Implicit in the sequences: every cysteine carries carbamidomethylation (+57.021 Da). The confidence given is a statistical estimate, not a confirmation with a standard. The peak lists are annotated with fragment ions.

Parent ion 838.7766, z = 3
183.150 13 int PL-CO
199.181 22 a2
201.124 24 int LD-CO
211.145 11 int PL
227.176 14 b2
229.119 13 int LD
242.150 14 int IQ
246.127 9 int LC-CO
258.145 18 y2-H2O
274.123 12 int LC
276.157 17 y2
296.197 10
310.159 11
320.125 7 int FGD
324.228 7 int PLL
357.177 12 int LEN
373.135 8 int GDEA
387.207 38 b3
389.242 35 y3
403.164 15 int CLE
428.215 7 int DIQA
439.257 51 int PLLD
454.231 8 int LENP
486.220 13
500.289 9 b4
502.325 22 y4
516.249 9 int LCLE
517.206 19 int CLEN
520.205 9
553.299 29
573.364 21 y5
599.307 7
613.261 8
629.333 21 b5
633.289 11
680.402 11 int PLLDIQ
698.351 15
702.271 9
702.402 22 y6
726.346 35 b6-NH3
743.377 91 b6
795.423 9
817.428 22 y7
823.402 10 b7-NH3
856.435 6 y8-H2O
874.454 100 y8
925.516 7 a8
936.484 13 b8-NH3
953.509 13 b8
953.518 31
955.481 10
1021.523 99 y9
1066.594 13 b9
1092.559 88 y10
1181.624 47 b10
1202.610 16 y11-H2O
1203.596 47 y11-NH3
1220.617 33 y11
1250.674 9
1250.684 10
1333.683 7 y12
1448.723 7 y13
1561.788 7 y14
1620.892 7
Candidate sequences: {"LLCLENPLLDIQAFGDEALLEK": "almost certain"}
Formula: C113H184N26O36S; Calculated mass: 2513.3087 Da; Explained intensity: 85%; Bonds covered: 18 of 21; From protein: adenosine kinase (SMACR_08849, A0A8S8ZX77); Position in protein: 118-139; Protein's organism: Sordaria macrospora; Precursor neutral mass: 2513.308 Da

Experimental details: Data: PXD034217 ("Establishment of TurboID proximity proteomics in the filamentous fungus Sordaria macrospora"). The origin of the sample is Sordaria macrospora. The sample: material: mycelium; medium: Sordaria Westergaard's medium with 50 nM biotin and 40 mg/L arginine; time: 4 days growth; treatment: biotin boost 10 µM, 30 min; extract: biotin affinity purification (Strep-Tactin). The protease here was trypsin. MS/MS acquired on Q Exactive HF. Multiply charged fragments may be listed at their singly charged m/z, since the data were charge-deconvoluted.